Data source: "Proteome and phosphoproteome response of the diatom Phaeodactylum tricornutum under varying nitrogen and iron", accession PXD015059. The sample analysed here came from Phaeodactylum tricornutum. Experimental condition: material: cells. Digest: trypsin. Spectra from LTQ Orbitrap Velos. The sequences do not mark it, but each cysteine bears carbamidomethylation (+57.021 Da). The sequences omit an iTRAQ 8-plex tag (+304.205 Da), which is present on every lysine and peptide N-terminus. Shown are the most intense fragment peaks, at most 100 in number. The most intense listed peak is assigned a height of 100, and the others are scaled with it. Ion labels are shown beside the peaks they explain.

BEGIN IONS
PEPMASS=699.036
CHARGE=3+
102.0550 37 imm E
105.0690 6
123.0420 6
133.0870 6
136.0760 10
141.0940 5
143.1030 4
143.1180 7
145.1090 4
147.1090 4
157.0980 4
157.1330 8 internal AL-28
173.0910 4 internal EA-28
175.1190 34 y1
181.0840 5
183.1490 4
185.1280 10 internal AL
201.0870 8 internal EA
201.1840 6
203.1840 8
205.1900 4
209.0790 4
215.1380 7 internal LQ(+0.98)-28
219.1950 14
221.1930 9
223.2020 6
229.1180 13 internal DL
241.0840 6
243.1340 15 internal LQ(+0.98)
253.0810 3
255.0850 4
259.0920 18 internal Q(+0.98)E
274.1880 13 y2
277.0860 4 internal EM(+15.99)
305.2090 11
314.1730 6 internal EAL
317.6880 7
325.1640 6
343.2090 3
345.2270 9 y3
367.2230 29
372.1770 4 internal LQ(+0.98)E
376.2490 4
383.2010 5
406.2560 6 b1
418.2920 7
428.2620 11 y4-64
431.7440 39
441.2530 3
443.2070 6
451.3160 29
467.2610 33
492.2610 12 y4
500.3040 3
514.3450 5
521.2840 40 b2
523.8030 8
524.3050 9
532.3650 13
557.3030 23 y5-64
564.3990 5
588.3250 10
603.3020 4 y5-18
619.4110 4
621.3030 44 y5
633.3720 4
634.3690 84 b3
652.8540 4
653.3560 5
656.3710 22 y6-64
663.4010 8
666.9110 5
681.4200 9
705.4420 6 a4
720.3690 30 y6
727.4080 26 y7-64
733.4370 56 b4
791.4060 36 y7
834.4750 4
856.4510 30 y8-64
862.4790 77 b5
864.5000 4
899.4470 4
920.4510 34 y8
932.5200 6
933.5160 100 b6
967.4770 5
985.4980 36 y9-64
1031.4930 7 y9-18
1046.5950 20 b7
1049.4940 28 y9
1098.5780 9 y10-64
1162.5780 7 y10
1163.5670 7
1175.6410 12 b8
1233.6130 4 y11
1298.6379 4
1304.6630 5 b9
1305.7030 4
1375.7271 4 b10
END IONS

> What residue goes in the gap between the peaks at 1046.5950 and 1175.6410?
The interval measures 129.0460 and matches glutamine (Q) with deamidation, residue mass 129.0426.

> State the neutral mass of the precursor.
Neutral mass: 2094.086 Da; formula: (m/z − 1.00728) × 3.

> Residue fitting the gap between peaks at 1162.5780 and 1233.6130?
Measured gap 71.0350 versus residue mass 71.0371: a match to alanine (A).

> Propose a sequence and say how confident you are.
TDLVEALQ(+0.98)EAVEM(+15.99)AVR (very high, 99%)